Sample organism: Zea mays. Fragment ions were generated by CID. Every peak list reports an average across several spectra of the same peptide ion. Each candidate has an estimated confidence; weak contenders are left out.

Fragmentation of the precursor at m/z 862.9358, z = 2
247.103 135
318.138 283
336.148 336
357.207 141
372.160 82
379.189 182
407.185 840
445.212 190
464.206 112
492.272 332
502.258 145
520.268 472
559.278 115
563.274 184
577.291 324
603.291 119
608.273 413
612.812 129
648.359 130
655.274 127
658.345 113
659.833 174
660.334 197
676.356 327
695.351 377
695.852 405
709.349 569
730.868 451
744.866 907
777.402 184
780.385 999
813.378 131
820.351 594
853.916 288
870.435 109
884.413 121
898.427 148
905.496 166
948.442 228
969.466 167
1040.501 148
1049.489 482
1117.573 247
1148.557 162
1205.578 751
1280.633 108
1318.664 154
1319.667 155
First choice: YTAAIGVTKPDYHAAF
Match confidence: high, 99%
Other contenders: none in contention
Chemical formula: C81H117N19O23; Calculated mass: 1723.8570 Da; Explained intensity: 90%
Peak labels:
445.212: y4
608.273: y5
820.351: y7
948.442: y8
1049.489: y9
1148.557: y10
1205.578: y11
603.291: y11++
1318.664: y12
659.833: y12++
695.351: y13++
730.868: y14++
336.148: b3
407.185: b4
520.268: b5
577.291: b6
676.356: b7
777.402: b8
905.496: b9
1117.573: b11
1280.633: b12
709.349: b13++
744.866: b14++
780.385: b15++
247.103: b2-H2O
318.138: b3-H2O
502.258: b5-H2O
658.345: b7-H2O
379.189: a4
492.272: a5
648.359: a7
853.916: precursor-H2O++
357.207: internal TAAI
372.160: internal YHA
655.274: internal PDYHAA
660.334: y12++ isotope
695.852: y13++ isotope
1319.667: y12 isotope